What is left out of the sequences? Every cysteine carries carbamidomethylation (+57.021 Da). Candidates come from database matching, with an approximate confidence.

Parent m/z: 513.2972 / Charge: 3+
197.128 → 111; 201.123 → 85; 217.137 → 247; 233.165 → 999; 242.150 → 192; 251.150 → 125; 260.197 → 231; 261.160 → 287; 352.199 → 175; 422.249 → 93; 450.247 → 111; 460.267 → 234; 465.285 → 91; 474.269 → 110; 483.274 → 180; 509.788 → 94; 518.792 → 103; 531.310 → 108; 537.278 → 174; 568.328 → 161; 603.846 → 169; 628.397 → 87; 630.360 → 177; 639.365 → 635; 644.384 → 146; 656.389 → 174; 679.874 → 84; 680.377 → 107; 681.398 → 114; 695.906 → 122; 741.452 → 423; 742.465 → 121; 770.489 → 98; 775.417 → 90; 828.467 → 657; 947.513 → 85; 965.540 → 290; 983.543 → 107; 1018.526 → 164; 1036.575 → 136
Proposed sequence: FLAAVAHSPLAAQ(+0.98)LK
Chance of being right: 99%
Chemical formula: C72H116N18O19
Calculated mass: 1536.8664 Da
Matched intensity: 56%
Source protein: Helicase MOV-10 (MOV10, Q9HCE1)
Taxon: Homo sapiens
Residues whose order the peaks leave open: H7-S8, P9-L10, A11-Q13, L14-K15
Matched peaks:
197.128 → 111 ?; 201.123 → 85 ?; 217.137 → 247 ?; 233.165 → 999 a2; 242.150 → 192 AAV internal; 251.150 → 125 ?; 260.197 → 231 y2; 261.160 → 287 b2; 352.199 → 175 ?; 422.249 → 93 ?; 450.247 → 111 ?; 460.267 → 234 ?; 465.285 → 91 ?; 474.269 → 110 y9-H2O++; 483.274 → 180 y9++; 509.788 → 94 y10-H2O++; 518.792 → 103 y10++; 531.310 → 108 y5; 537.278 → 174 ?; 568.328 → 161 y11++; 603.846 → 169 y12++; 628.397 → 87 ?; 630.360 → 177 y13-H2O++; 639.365 → 635 y13++; 644.384 → 146 ?; 656.389 → 174 ?; 679.874 → 84 ?; 680.377 → 107 ?; 681.398 → 114 ?; 695.906 → 122 y14++; 741.452 → 423 y7; 742.465 → 121 ?; 770.489 → 98 ?; 775.417 → 90 ?; 828.467 → 657 ?; 947.513 → 85 ?; 965.540 → 290 y9; 983.543 → 107 ?; 1018.526 → 164 ?; 1036.575 → 136 y10

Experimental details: organism=Homo sapiens. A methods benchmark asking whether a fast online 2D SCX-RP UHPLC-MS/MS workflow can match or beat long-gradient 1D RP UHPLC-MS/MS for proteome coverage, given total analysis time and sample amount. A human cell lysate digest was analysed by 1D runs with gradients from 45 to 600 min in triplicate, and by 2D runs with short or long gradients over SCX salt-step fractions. Sample details: run type: fraction series; material: cell lysate tryptic digest; method: 2D SCX-RP UHPLC-MS/MS, long gradients; fraction: SCX 500 mM salt step. Cleaved with trypsin. Peptide fragmentation: HCD.